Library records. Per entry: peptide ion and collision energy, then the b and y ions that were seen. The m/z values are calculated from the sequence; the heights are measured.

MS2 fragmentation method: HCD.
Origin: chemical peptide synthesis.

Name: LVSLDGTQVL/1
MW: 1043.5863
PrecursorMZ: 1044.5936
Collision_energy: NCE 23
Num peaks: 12
359.229 5 y3
413.276 2 b4
460.277 3 y4
517.298 5 y5
528.303 9 b5
585.324 3 b6
632.325 11 y6
686.372 12 b7
745.409 10 y7
814.430 56 b8
832.441 28 y8
913.499 100 b9

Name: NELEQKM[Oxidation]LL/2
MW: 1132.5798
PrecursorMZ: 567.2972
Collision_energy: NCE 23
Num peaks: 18
132.102 16 y1
244.093 100 b2
245.186 31 y2
357.177 49 b3
371.690 4 b6^2
392.221 8 y3
445.208 76 b7^2
486.219 20 b4
501.750 59 b8^2
510.276 6 y8^2
520.316 23 y4
614.278 11 b5
648.375 33 y5
742.373 36 b6
777.417 70 y6
889.408 69 b7
890.502 90 y7
1002.492 25 b8

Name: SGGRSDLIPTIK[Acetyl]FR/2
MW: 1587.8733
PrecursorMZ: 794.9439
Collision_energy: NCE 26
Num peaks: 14
175.119 27 y1
358.183 7 b4
560.242 80 b6
673.326 7 b7
722.917 5 y12^2
786.410 100 b8
803.477 88 y6
916.561 17 y7
984.511 7 b10
1029.646 85 y8
1097.595 16 b11
1231.704 24 y10
1267.700 7 b12
1414.769 17 b13